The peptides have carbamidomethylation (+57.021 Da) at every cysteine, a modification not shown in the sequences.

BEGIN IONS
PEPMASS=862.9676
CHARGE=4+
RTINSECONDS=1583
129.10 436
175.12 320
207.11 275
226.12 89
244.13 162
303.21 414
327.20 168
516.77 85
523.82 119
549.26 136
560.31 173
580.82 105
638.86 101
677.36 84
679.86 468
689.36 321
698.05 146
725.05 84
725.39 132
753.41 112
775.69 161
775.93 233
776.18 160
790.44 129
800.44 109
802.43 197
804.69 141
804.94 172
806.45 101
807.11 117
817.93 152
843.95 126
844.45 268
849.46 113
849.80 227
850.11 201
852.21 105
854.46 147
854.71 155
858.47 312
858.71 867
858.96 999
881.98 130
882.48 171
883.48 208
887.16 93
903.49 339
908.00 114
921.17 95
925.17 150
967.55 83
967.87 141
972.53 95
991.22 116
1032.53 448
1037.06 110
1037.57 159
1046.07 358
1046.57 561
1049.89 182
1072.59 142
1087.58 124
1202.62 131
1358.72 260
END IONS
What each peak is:
ion	m/z
y1 +R	175.12
y2 +K	303.21
y4 +QE	560.31
y5 +E	689.36
y6 +I	802.43
y7 +T	903.49
y8 +E	1032.53
y8(2+)	516.77
y9(2+) +K	580.82
y11 +PT	1358.72
y11(2+)	679.86
y14(2+) +NTL	843.95
y15(2+) +K	908.00
y16(2+) +E	972.53
y18(3+) +TQ	725.05
y21(3+) +KTE	844.45
y25(3+)	991.22
b5	549.26
b6 +K	677.36
b7 +L	790.44
b9(2+) +KK	523.82
b11(2+) +TE	638.86
b13(2+) +TQ	753.41
b14(2+) +E	817.93
b15(2+) +K	881.98
b18(2+) +NTL	1046.07
b21(3+) +PTK	806.45
b22(3+) +E	849.46
b18-H2O(2+)	1037.06
b18-NH3(2+)	1037.57
a2	207.11
precursor-H2O(4+)	858.47
precursor-NH3(4+)	858.71
int(DK)	244.13
int(PTK)	327.20
y18(3+) M+1	725.39
b22(3+) M+1	849.80
precursor-NH3(4+) M+1	858.96
b15(2+) M+1	882.48
b18(2+) M+1	1046.57
Ranked matches:
1. SFDKAKLKKTETQEKNTLPTKETIEQEKR [near certain, 99%]
PTMs: none
Matched intensity: 72%
Bonds covered: 19 of 28
Protein: Thymosin beta-10 (TMSB10, P63313)
Location: 12-40
Observed mass: 3447.841 Da

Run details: The sample was taken from Homo sapiens. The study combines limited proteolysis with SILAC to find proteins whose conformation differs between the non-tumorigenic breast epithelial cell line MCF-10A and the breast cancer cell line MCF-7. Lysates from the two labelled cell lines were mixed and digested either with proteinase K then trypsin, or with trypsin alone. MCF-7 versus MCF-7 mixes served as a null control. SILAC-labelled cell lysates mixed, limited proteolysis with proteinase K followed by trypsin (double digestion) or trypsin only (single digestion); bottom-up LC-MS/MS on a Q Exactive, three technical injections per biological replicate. Fragmentation used: HCD.